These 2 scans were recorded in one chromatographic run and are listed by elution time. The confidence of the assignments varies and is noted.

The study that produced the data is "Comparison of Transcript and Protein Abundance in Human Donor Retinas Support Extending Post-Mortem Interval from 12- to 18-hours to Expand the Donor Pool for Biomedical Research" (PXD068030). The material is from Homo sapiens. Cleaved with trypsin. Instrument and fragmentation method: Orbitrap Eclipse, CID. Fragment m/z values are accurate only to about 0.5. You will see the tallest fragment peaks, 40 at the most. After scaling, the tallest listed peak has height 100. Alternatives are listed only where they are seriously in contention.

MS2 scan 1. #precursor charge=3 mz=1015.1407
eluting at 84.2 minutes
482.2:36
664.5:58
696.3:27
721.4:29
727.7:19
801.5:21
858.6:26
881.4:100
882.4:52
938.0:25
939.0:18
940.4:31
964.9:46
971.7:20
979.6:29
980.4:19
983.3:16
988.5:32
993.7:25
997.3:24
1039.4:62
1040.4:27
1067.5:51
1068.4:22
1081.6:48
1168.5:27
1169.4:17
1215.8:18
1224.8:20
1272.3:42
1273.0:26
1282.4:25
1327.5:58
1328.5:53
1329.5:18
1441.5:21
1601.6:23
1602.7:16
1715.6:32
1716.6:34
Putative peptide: (+304.21)-QETNYVENN(+0.98)GFNPYWGQTLC(+57.02)FR with an M+1 precursor
Conf.: 80%
Runners-up: (+304.21)-QETNYVEN(+0.98)NGFNPYWGQTLC(+57.02)FR with an M+1 precursor, probability 5%
Explained peaks, taking the likeliest candidate: y3 (482.2), y5 (696.3), y7 (881.4), y8 (1067.5), y10 (1327.5), y10++ (664.5), y11 (1441.5), y11++ (721.4), y15++ (938.0), b5 (940.4), b6 (1039.4), b7 (1168.5), b8 (1282.4), b11 (1601.6), b11++ (801.5), b12 (1715.6), b12++ (858.6), b14++ (988.5), b15++ (1081.6), b18++ (1224.8), b14-H2O++ (979.6), b19-H2O++ (1272.3), y7 iso1 (882.4), b6 iso1 (1040.4), y8 iso1 (1068.4), b7 iso1 (1169.4), y10 iso1 (1328.5), b11 iso1 (1602.7), b12 iso1 (1716.6)

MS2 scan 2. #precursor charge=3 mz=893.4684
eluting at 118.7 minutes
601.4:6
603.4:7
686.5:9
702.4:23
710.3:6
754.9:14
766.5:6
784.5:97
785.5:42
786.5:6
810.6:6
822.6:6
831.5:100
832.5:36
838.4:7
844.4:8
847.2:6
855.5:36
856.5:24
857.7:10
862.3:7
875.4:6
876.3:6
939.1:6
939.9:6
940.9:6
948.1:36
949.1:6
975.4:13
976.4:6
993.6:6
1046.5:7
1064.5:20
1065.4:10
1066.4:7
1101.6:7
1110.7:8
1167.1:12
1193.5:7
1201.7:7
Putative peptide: (+304.21)-ALNVEPDGTGLTC(+47.98)SLAPNIISQL
Conf.: 35%
Runners-up: another sequence or form, probability 65%
Explained peaks: y7 (784.5), y8 (855.5), b3 (603.4), b4 (702.4), b5 (831.5), b9 (1201.7), b11++ (686.5), b16++ (948.1), b20++ (1167.1), y7-H2O (766.5), y7 iso1 (785.5), b5 iso1 (832.5), y8 iso1 (856.5)